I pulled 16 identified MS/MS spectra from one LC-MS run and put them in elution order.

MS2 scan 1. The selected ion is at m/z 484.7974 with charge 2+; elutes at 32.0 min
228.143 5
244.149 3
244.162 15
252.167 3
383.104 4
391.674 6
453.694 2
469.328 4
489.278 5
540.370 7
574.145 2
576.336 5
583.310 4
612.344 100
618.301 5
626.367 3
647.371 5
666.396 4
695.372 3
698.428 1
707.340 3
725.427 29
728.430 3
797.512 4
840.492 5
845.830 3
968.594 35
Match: NREILVPK (good)
PTMs: none
From protein: Immunity protein 26 of polymorphic toxin system (Fjoh_3652, A5FDP7)
Stretches of unproven order: N1-L5, P7-K8
Assignments:
m/z 244.162: y2
m/z 626.367: b5
m/z 725.427: b6
m/z 968.594: precursor

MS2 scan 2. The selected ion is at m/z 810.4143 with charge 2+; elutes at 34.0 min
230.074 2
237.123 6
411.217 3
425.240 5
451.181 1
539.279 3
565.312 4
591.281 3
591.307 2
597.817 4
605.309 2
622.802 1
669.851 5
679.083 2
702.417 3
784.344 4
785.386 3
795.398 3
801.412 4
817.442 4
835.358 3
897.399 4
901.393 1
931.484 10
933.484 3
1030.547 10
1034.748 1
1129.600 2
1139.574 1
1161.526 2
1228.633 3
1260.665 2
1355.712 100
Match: TYPEVVNDENKLAK (firm)
PTMs: none
Stretches of unproven order: T1-Y2, P3-E4, E9-K14
Assignments:
m/z 702.417: y6
m/z 817.442: y7
m/z 931.484: y8
m/z 1030.547: y9
m/z 1129.600: y10
m/z 565.312: y10++
m/z 1355.712: y12
m/z 669.851: y12-NH3++
m/z 785.386: b7-H2O
m/z 901.393: b8-NH3
m/z 237.123: a2
m/z 801.412: precursor-H2O++
m/z 230.074: int. ND
m/z 425.240: int. PEVV
m/z 539.279: int. PEVVN

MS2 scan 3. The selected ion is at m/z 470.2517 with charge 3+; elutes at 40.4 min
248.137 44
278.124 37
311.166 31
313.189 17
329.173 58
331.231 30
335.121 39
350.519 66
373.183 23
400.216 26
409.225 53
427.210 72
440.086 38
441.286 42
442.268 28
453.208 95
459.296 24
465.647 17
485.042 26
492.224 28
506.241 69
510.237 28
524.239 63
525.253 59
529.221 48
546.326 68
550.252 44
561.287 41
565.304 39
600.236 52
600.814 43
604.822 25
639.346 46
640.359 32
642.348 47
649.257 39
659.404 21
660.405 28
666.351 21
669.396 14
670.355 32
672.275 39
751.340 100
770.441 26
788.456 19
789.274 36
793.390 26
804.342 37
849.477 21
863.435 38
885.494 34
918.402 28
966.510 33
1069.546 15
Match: ASLHDPEISQLAK (firm)
PTMs: none
From protein: DUF305 domain-containing protein (Fjoh_3077, A5FFC3)
Stretches of unproven order: A1-H4, L11-K13
Assignments:
m/z 331.231: y3
m/z 459.296: y4
m/z 546.326: y5
m/z 659.404: y6
m/z 788.456: y7
m/z 885.494: y8
m/z 409.225: b4
m/z 524.239: b5
m/z 863.435: b8
m/z 441.286: y4-H2O
m/z 442.268: y4-NH3
m/z 770.441: y7-H2O
m/z 506.241: b5-H2O
m/z 313.189: int. QLA
m/z 453.208: int. SLHD

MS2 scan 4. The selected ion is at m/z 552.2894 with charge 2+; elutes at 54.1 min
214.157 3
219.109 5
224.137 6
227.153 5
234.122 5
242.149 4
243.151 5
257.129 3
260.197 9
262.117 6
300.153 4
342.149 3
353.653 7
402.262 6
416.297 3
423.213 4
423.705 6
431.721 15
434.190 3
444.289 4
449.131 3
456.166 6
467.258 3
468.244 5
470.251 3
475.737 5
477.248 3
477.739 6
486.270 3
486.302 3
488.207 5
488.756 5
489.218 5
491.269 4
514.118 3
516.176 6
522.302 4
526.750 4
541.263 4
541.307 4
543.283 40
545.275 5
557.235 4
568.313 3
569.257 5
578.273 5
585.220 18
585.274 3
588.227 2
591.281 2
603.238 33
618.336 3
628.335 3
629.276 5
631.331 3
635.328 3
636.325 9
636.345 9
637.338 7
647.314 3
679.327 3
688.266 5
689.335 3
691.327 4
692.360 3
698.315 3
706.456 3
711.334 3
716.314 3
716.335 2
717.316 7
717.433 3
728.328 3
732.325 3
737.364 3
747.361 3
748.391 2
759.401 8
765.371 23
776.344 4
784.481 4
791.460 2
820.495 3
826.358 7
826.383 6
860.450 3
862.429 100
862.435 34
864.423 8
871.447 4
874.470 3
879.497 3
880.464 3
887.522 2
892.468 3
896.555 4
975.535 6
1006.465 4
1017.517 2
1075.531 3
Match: QLPENFDLK (firm)
PTMs: none
Stretches of unproven order: Q1-L2, F6-D7, L8-K9
Assignments:
m/z 260.197: y2
m/z 522.302: y4
m/z 636.345: y5
m/z 765.371: y6
m/z 862.429: y7
m/z 431.721: y7++
m/z 242.149: b2
m/z 468.244: b4
m/z 618.336: y5-H2O
m/z 747.361: y6-H2O
m/z 423.213: y7-NH3++
m/z 224.137: b2-H2O
m/z 711.334: b6-H2O
m/z 826.383: b7-H2O
m/z 214.157: a2
m/z 543.283: precursor-H2O++
m/z 603.238: int. PENFD

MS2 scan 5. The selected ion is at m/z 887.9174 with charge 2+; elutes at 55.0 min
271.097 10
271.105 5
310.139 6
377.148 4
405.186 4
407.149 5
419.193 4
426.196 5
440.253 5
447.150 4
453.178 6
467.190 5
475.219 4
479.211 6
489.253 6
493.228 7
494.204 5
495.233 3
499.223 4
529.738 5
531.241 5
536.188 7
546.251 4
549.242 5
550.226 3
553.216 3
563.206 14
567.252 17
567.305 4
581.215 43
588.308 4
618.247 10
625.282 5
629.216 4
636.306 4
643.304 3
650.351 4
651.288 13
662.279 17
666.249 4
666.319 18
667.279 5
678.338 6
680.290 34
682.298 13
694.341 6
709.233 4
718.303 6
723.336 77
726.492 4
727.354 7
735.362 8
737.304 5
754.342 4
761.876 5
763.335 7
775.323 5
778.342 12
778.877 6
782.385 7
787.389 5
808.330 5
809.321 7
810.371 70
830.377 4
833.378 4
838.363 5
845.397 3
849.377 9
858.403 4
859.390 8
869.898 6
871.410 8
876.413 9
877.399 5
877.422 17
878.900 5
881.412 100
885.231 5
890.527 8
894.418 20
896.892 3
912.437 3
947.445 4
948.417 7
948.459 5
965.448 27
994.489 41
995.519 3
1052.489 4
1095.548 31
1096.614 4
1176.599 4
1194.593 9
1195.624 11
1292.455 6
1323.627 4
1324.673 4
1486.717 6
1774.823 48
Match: NSSYEVTLASGVYNDR (firm)
PTMs: none
From protein: Por secretion system C-terminal sorting domain-containing protein (SAMN05444388_104289, A0A1M5MS65)
Stretches of unproven order: N1-S2, Y4-E5, Y13-R16
Assignments:
m/z 567.252: y4
m/z 666.319: y5
m/z 723.336: y6
m/z 810.371: y7
m/z 881.412: y8
m/z 994.489: y9
m/z 1095.548: y10
m/z 1194.593: y11
m/z 1486.717: y13
m/z 787.389: y14++
m/z 581.215: b5
m/z 680.290: b6
m/z 894.418: b8
m/z 965.448: b9
m/z 1052.489: b10
m/z 549.242: y4-H2O
m/z 550.226: y4-NH3
m/z 1176.599: y11-H2O
m/z 735.362: y13-NH3++
m/z 778.877: y14-NH3++
m/z 271.105: b3-H2O
m/z 563.206: b5-H2O
m/z 662.279: b6-H2O
m/z 763.335: b7-H2O
m/z 876.413: b8-H2O
m/z 877.399: b8-NH3
m/z 947.445: b9-H2O
m/z 948.417: b9-NH3
m/z 878.900: precursor-H2O++
m/z 1774.823: precursor
m/z 479.211: int. SYEV
m/z 493.228: int. YEVT

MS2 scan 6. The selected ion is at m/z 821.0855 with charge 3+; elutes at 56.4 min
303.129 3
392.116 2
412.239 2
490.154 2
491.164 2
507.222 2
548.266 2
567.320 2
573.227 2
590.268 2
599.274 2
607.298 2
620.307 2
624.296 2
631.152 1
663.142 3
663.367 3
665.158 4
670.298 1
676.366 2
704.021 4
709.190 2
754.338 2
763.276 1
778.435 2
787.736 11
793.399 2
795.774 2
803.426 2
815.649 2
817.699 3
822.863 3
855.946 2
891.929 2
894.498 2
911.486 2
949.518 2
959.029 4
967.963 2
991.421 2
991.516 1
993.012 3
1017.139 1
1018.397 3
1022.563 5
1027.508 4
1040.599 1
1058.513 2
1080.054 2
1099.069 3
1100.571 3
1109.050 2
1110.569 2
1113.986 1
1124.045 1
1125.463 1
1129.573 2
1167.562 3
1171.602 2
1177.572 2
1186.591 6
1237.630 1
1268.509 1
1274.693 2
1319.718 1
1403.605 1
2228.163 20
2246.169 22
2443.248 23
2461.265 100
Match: TNSDQQITHIVGEKETLYGLSK (good)
PTMs: none
From protein: Peptidoglycan-binding LysM (Fjoh_2378, A5FHB5)
Stretches of unproven order: T1-N2, I7-V11, G12-L17, Y18-L20, S21-K22
Assignments:
m/z 567.320: y5
m/z 894.498: y16++
m/z 1022.563: y18++
m/z 1080.054: y19++
m/z 2246.169: y20
m/z 303.129: b3
m/z 1237.630: b11
m/z 2228.163: b20
m/z 663.367: y6-NH3
m/z 778.435: y14-H2O++
m/z 949.518: y17-H2O++
m/z 1171.602: y21-H2O++
m/z 2461.265: precursor

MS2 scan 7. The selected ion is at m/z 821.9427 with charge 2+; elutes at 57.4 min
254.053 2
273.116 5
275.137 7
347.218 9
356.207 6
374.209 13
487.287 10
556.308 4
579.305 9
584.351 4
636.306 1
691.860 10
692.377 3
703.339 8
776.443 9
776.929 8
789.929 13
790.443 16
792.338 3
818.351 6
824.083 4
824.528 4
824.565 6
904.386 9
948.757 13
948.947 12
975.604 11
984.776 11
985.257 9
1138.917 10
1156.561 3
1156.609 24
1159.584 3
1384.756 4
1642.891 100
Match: M(+15.99)LIIPIKDGENIDR (good)
PTMs: oxidation on M1
From protein: Small ribosomal subunit protein bS21 (rpsU, A5FIL0)
Stretches of unproven order: M1-I3, I6-K7, G9-R14
Assignments:
m/z 703.339: y6
m/z 818.351: y7
m/z 1156.609: y10
m/z 374.209: b3
m/z 487.287: b4
m/z 584.351: b5
m/z 273.116: y2-NH3
m/z 356.207: b3-H2O
m/z 1642.891: precursor

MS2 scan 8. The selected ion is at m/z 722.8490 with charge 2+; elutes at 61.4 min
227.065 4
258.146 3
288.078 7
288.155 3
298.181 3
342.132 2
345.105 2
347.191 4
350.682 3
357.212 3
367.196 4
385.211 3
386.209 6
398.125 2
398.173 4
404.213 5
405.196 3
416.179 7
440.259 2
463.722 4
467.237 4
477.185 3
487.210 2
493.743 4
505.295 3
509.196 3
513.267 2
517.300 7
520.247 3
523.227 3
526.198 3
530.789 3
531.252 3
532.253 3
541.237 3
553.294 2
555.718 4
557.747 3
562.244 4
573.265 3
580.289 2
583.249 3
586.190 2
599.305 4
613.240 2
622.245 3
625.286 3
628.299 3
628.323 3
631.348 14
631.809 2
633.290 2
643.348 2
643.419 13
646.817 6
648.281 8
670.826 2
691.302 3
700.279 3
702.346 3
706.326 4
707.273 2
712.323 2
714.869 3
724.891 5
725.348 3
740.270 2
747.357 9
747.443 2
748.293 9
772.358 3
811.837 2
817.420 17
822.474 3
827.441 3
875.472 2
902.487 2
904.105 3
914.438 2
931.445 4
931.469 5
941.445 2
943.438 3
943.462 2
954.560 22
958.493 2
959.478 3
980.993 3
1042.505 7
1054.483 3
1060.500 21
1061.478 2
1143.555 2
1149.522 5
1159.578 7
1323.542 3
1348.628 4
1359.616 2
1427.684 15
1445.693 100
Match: DGIVENWNIGAEK (good)
PTMs: none
From protein: histidine kinase (SAMN05444388_102406, A0A1M5J6Y5)
Stretches of unproven order: D1-I3, A11-K13
Assignments:
m/z 347.191: y3
m/z 404.213: y4
m/z 517.300: y5
m/z 631.348: y6
m/z 817.420: y7
m/z 931.469: y8
m/z 1060.500: y9
m/z 1159.578: y10
m/z 580.289: y10++
m/z 385.211: b4
m/z 628.299: b6
m/z 386.209: y4-H2O
m/z 914.438: y8-NH3
m/z 1042.505: y9-H2O
m/z 628.323: y11-NH3++
m/z 367.196: b4-H2O
m/z 258.146: a3
m/z 357.212: a4

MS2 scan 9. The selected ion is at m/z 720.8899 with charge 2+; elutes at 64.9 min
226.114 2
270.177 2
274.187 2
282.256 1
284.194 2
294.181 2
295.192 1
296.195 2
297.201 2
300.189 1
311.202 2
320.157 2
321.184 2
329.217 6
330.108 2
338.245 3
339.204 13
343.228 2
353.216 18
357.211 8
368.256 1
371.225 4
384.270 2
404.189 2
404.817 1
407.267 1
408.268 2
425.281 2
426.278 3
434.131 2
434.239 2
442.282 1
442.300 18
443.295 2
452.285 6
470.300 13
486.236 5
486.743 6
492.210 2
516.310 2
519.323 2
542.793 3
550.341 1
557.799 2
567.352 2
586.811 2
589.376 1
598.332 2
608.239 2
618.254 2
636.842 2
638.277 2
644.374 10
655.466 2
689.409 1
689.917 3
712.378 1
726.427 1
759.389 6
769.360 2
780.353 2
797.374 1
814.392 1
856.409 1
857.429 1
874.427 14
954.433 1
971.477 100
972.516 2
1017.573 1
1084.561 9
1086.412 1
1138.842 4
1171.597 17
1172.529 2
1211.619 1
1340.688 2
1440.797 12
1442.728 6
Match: IGVSLPDDGAEIVR (firm)
PTMs: none
From protein: Dihydroorotase (SAMN05444388_105193, A0A1M5P0L5)
Stretches of unproven order: I1-V3, G9-A10, E11-I12, V13-R14
Assignments:
m/z 274.187: y2
m/z 516.310: y4
m/z 644.374: y6
m/z 759.389: y7
m/z 874.427: y8
m/z 971.477: y9
m/z 486.236: y9++
m/z 1084.561: y10
m/z 542.793: y10++
m/z 1171.597: y11
m/z 270.177: b3
m/z 357.211: b4
m/z 470.300: b5
m/z 567.352: b6
m/z 856.409: y8-H2O
m/z 339.204: b4-H2O
m/z 452.285: b5-H2O
m/z 329.217: a4
m/z 442.300: a5
m/z 712.378: precursor-NH3++
m/z 300.189: int. VSL

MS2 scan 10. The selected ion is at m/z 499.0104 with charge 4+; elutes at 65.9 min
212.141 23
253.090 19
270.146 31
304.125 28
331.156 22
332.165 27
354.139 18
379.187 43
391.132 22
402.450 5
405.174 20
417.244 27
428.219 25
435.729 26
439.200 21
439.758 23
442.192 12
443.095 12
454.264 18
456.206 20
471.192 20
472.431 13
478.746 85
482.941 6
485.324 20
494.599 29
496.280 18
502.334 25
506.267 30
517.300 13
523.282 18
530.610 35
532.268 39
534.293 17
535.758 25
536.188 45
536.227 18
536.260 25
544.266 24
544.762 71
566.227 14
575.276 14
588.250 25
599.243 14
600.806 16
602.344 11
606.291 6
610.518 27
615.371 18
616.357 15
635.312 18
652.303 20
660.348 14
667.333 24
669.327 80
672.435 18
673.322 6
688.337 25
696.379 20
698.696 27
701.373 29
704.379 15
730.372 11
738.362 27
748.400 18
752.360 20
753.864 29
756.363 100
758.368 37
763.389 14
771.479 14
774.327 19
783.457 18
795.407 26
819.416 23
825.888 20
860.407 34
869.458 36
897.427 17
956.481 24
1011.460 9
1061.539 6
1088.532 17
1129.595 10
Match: IKTFESSLMSLSHDELR (firm)
PTMs: none
From protein: Protein translocase subunit SecA (secA, A0A1M5JL05)
Stretches of unproven order: I1-T3, E5-S7, E15-R17
Assignments:
m/z 417.244: y3
m/z 532.268: y4
m/z 669.327: y5
m/z 756.363: y6
m/z 869.458: y7
m/z 956.481: y8
m/z 478.746: y8++
m/z 544.266: y9++
m/z 600.806: y10++
m/z 752.360: y13++
m/z 825.888: y14++
m/z 652.303: y5-NH3
m/z 738.362: y6-H2O
m/z 535.758: y9-NH3++
m/z 635.312: y11-H2O++
m/z 332.165: int. SLM
m/z 536.260: y9-NH3++ isotope

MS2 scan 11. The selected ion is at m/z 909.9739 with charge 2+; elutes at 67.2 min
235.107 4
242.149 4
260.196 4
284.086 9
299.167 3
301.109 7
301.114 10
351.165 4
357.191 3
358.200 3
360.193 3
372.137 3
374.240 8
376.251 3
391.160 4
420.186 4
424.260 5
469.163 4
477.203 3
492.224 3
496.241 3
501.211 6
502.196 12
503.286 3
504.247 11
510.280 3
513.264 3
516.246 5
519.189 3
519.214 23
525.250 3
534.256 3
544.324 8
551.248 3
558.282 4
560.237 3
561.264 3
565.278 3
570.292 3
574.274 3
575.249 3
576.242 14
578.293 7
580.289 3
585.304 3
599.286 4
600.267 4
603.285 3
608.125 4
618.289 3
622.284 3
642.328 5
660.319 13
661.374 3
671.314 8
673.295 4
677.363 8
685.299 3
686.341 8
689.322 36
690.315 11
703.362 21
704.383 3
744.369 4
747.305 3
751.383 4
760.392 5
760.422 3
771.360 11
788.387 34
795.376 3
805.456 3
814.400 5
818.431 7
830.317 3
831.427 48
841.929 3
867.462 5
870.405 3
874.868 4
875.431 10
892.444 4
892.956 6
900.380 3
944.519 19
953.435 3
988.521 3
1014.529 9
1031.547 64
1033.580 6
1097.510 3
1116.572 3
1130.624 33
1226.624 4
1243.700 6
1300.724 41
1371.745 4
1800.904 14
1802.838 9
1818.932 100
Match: GQDFAGLVSIQNTNNLK (firm)
PTMs: none
Stretches of unproven order: G1-D3, N12-N14, L16-K17
Assignments:
m/z 260.196: y2
m/z 374.240: y3
m/z 703.362: y6
m/z 831.427: y7
m/z 944.519: y8
m/z 1031.547: y9
m/z 1130.624: y10
m/z 1243.700: y11
m/z 1300.724: y12
m/z 1371.745: y13
m/z 301.114: b3
m/z 519.214: b5
m/z 576.242: b6
m/z 689.322: b7
m/z 788.387: b8
m/z 875.431: b9
m/z 988.521: b10
m/z 1116.572: b11
m/z 686.341: y6-NH3
m/z 814.400: y7-NH3
m/z 1014.529: y9-NH3
m/z 284.086: b3-NH3
m/z 501.211: b5-H2O
m/z 502.196: b5-NH3
m/z 671.314: b7-H2O
m/z 771.360: b8-NH3
m/z 1818.932: precursor
m/z 242.149: int. IQ
m/z 391.160: int. QDF

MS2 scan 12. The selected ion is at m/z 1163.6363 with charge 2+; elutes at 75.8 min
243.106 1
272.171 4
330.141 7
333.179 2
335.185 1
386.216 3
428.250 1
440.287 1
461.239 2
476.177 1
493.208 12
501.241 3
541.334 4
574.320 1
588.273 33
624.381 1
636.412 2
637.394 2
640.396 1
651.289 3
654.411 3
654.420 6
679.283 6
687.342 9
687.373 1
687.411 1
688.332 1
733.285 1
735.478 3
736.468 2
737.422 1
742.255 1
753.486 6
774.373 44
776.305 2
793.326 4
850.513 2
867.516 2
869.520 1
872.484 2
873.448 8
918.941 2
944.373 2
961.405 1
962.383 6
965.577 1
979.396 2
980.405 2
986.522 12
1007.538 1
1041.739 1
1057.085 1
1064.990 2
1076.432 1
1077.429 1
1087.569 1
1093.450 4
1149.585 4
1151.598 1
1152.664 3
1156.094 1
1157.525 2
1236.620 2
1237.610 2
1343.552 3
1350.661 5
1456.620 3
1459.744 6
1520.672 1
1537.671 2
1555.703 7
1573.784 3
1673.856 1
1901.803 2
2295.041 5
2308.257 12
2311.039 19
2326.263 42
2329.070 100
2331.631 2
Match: TIVINLVNPTSSGGTANLLQDAK (good)
PTMs: none
From protein: DUF4270 domain-containing protein (SAMN05444388_10815, A0A1M5R535)
Stretches of unproven order: T1-N5, P9-S11, G13-T15, A16-N17, D21-K23
Assignments:
m/z 333.179: y3
m/z 461.239: y4
m/z 574.320: y5
m/z 687.411: y6
m/z 872.484: y8
m/z 1087.569: y11
m/z 1459.744: y15
m/z 1573.784: y16
m/z 541.334: b5
m/z 654.420: b6
m/z 753.486: b7
m/z 1152.664: b11
m/z 636.412: b6-H2O
m/z 637.394: b6-NH3
m/z 735.478: b7-H2O
m/z 736.468: b7-NH3
m/z 850.513: b8-NH3
m/z 2326.263: precursor

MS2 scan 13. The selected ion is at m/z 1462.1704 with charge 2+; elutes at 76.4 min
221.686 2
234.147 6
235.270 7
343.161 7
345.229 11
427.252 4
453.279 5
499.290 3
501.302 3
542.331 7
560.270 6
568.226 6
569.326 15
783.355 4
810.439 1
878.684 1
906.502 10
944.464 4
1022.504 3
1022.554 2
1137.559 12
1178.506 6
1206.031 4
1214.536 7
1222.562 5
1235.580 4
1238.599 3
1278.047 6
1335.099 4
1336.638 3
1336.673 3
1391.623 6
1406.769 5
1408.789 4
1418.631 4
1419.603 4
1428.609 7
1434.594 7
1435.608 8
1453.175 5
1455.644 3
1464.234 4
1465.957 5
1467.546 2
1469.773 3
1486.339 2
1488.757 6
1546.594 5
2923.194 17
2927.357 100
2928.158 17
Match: AALLEAPYDYDSDYTVDDPSEFVISK (good)
PTMs: none
From protein: Uncharacterized protein (Fjoh_1486, A5FJV6)
Stretches of unproven order: A1-L4, E5-A6, P7-D9, Y10-D11, S12-Y14, T15-D18, P19-I24, S25-K26
Assignments:
m/z 234.147: y2
m/z 906.502: y8
m/z 1336.673: y12
m/z 1278.047: y22++
m/z 569.326: b6
m/z 944.464: b9
m/z 1222.562: b11
m/z 1453.175: precursor-H2O++

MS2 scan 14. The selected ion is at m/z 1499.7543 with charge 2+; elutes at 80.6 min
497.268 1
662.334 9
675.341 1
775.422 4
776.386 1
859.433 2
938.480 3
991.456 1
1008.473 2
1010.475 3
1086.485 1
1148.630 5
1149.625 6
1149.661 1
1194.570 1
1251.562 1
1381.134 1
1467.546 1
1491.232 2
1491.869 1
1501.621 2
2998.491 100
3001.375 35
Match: AAVQAAYTTMWNSQIDVPLYIGSEEIK (good)
PTMs: none
From protein: L-glutamate gamma-semialdehyde dehydrogenase (SAMN05444388_101152, A0A1M5FX64)
Stretches of unproven order: A1-Y7, T9-M10, N12-V17, P18-L19, G22-K27
Assignments:
m/z 662.334: y6
m/z 775.422: y7
m/z 938.480: y8
m/z 1148.630: y10
m/z 675.341: b7
m/z 776.386: b8
m/z 1008.473: b10
m/z 1194.570: b11
m/z 859.433: b9-H2O
m/z 991.456: b10-NH3
m/z 1491.232: precursor-NH3++
m/z 2998.491: precursor
m/z 1149.625: y10 isotope

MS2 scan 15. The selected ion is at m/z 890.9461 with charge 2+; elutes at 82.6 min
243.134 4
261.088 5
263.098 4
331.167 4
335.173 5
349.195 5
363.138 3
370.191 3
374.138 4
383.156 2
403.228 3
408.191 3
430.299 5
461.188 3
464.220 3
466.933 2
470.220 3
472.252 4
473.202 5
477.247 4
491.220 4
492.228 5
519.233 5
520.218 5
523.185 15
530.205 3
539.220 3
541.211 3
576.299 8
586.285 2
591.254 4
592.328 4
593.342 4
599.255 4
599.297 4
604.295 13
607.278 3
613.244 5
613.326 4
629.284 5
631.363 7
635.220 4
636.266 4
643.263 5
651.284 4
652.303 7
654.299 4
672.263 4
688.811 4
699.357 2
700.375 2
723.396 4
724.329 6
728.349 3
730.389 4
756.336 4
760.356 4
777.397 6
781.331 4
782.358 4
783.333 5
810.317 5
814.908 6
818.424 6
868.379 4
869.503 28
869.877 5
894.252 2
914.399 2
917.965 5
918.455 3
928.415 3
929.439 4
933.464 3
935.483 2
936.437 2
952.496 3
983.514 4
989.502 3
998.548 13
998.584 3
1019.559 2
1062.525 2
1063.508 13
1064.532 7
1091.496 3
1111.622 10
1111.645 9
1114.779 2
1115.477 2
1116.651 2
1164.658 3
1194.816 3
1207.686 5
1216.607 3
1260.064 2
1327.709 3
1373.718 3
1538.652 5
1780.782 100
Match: MEFDFLEPLNDGILK (good)
PTMs: none
Stretches of unproven order: M1-E2, P8-D11, G12-K15
Assignments:
m/z 430.299: y4
m/z 869.503: y8
m/z 998.548: y9
m/z 1111.645: y10
m/z 1373.718: y12
m/z 261.088: b2
m/z 523.185: b4
m/z 783.333: b6

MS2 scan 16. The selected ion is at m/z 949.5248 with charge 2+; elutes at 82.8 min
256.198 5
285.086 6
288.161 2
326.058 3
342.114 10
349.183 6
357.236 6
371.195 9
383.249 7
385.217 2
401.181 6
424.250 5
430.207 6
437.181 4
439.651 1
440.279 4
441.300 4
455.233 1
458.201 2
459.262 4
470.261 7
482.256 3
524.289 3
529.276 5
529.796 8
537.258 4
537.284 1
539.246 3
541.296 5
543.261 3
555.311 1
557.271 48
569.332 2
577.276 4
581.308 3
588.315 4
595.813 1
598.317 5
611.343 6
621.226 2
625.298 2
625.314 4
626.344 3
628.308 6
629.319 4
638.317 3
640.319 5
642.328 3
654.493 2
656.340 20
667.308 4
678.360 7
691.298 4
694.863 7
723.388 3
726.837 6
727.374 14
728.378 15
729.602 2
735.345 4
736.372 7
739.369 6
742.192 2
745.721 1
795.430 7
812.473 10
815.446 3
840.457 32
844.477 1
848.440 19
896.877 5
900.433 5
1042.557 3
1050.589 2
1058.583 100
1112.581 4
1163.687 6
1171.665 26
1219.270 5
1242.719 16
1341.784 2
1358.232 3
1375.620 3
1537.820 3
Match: VWDGVVALPIIGTLDSSR (firm)
PTMs: none
From protein: Anti-sigma-factor antagonist (Fjoh_3137, A5FF71)
Stretches of unproven order: V1-D3, P9-I10, G12-D15, S16-R18
Assignments:
m/z 349.183: y3
m/z 848.440: y8
m/z 1058.583: y10
m/z 529.796: y10++
m/z 1171.665: y11
m/z 1242.719: y12
m/z 1341.784: y13
m/z 401.181: b3
m/z 458.201: b4
m/z 557.271: b5
m/z 656.340: b6
m/z 727.374: b7
m/z 840.457: b8
m/z 1050.589: b10
m/z 1163.687: b11
m/z 638.317: b6-H2O
m/z 430.207: a4
m/z 529.276: a5
m/z 371.195: int. DGVV

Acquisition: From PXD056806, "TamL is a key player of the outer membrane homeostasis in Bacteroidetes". Sampled organism(s): Flavobacterium johnsoniae. Recorded for this sample: medium: CYE medium. Digest: trypsin. Instrument | timsTOF Pro.